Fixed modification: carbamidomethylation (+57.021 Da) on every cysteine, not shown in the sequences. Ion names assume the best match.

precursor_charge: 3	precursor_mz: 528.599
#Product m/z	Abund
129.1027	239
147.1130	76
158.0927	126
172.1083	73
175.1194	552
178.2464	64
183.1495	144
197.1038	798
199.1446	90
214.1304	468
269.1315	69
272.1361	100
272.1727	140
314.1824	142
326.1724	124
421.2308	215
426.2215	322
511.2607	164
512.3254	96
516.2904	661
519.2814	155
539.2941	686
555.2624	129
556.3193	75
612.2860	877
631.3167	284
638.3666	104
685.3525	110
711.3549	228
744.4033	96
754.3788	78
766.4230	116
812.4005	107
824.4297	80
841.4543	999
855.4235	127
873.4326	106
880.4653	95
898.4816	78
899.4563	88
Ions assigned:
m/z 175.1194: y1
m/z 426.2215: y4
m/z 555.2624: y5
m/z 612.2860: y6
m/z 711.3549: y7
m/z 812.4005: y8
m/z 685.3525: b6
m/z 873.4326: b8
m/z 158.0927: y1-NH3
m/z 269.1315: y5-H2O 2+
m/z 754.3788: b7-H2O
m/z 855.4235: b8-H2O
Peptide: KEALNESTVGEGGHR, near certain
Elemental formula: C64H106N22O25
Theoretical neutral mass: 1582.7699 Da
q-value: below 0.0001
Precursor neutral mass: 1582.775 Da
Further peaks fit a co-eluting peptide: GRPIDVQNR, 2+, precursor 527.79. Ions: b2 214.1304, y4 516.2904, b5 539.2941, y5 631.3167, b6 638.3666, y6 744.4033, b7 766.4230, y7 841.4543, b8 880.4653

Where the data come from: The sample was sourced from Moorella thermoacetica ATCC 39073. Experimental condition: strain: ATCC 39073. Cleaved with trypsin. Mass spectrometer: Orbitrap Fusion Lumos. Fragmentation method: HCD.